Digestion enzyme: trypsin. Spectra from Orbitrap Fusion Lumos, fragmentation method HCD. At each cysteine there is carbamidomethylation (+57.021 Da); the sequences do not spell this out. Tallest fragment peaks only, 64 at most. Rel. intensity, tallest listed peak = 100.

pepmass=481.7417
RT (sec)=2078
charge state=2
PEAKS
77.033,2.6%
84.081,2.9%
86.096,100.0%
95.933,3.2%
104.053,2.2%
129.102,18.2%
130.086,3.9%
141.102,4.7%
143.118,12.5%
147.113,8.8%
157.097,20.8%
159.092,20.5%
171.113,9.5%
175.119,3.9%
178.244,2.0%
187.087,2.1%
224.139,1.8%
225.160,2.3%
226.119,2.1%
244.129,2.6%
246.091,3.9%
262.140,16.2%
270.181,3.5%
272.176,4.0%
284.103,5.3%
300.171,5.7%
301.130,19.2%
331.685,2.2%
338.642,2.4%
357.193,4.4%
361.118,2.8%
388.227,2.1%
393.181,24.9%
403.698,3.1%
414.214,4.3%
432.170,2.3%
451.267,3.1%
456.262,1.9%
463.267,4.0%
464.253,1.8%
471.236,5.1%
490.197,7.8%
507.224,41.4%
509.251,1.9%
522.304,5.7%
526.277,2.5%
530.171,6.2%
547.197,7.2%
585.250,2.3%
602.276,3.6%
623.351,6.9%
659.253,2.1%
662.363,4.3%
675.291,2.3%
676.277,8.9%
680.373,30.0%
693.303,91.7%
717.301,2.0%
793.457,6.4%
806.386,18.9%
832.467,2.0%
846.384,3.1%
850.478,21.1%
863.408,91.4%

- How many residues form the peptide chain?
  Residue count: 8.

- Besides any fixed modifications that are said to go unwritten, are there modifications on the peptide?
  No, none.

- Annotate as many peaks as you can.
  86.096 (L/I immonium), 693.303 (y5), 863.408 (y7), 507.224 (y4), 393.181 (y3), 157.097 (b2), 159.092 (W immonium), 301.130 (WN internal), 806.386 (y6), 129.102 (a2), 262.140 (y2), 676.277 (y5-NH3), 147.113 (y1), 490.197 (y4-NH3), 547.197 (WNMD internal), 300.171 (IW internal), 471.236 (GIWN internal), 357.193 (GIW internal), 414.214 (IWN internal), 272.176 (IW-CO internal), 130.086 (y1-NH3), 246.091 (NM internal), 270.181 (b3), 846.384 (y7-NH3), 403.698 (y6²⁺), 84.081 (K-NH3 immonium), 361.118 (NMD internal), 244.129 (y2-H2O), 338.642 (y5-NH3²⁺), 432.170 (WNM internal), 675.291 (y5-H2O), 104.053 (M immonium), 456.262 (b4)

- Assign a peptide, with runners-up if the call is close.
  1) VGIWNMDK: confident
Probable second peptide in the scan: LGLGTAYIR (2+, m/z 482.28): 171.113 (b2), 175.119 (y1), 451.267 (y3), 522.304 (y4), 623.351 (y5), 680.373 (y6), 793.457 (y7), 850.478 (y8)